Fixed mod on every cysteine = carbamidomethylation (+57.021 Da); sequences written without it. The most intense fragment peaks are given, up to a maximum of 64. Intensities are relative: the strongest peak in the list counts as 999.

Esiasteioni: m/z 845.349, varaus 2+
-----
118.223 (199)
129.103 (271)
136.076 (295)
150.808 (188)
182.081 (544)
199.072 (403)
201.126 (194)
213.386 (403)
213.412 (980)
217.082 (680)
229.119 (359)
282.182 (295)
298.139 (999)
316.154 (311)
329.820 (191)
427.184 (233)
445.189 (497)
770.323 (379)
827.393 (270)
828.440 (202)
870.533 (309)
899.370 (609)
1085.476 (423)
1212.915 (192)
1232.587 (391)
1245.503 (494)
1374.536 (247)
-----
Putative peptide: DTVECSVEDKGNSSY
Reliability: 0.99
Modified residues: only the fixed ones
Elemental formula: C67H104N18O31S
Monoisotopic mass: 1688.6836 Da
Backbone bonds with an ion: 7 of 14
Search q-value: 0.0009
Species: Danio rerio
Neutral mass: 1688.683 Da
Residues the ladder does not order: D1-T2, S6-V7, D9-S14
Ion assignments: 136.076 [imm(Y)], 182.081 [y1], 199.072 [b2-H2O], 217.082 [b2], 229.119 [internal VE], 298.139 [b3-H2O], 316.154 [b3], 427.184 [b4-H2O], 445.189 [b4], 770.323 [y7], 899.370 [y8], 1085.476 [y10], 1245.503 [y11], 1374.536 [y12]

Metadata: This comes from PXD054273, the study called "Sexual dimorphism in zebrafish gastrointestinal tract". This sample is of Danio rerio origin. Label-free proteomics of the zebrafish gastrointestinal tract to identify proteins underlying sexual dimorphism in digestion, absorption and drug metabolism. Sample details: material: gastrointestinal tract. Cleaved with trypsin. Which instrument and fragmentation? Q Exactive HF and HCD.